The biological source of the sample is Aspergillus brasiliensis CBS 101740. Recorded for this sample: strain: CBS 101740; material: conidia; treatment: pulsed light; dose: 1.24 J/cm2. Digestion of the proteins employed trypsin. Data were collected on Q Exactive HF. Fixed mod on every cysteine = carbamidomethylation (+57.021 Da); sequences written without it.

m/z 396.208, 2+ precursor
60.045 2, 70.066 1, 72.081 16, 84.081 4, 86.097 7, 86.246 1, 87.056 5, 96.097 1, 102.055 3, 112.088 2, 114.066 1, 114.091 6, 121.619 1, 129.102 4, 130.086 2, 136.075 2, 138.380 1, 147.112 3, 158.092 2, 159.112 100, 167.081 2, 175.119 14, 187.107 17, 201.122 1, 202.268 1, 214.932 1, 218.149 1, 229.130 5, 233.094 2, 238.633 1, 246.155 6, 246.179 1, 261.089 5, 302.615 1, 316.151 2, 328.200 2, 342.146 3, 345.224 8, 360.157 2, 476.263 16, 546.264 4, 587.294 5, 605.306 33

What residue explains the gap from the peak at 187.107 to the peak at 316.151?
Subtraction gives 129.044, which matches the residue mass of glutamate (E) (129.043).

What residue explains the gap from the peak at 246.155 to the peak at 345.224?
Delta = 99.069; match: valine (V) (residue mass 99.068).

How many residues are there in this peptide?
It has 7 residues.

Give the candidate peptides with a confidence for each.
- SVEMVAR (confidence 99%)

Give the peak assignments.
a1 60.045
Imm-V 72.081
Imm-E 102.055
Imm-R-NH3 112.088
y1-NH3 158.092
a2 159.112
y1 175.119
b2 187.107
y2-NH3 229.130
int(EM-CO) 233.094
y4++ 238.633
y2 246.155
int(EM) 261.089
b3 316.151
y3-NH3 328.200
int(VEM-H2O) 342.146
y3 345.224
int(VEM) 360.157
y4 476.263
b5 546.264
y5-H2O 587.294
y5 605.306

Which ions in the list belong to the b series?
b2, b3 and b5.

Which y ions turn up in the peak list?
y1, y2, y3, y4 and y5.

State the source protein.
Cholesterol oxidase (ASPBRDRAFT_204420, A0A1L9URA2), residues 665 to 671.

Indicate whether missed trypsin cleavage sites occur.
No.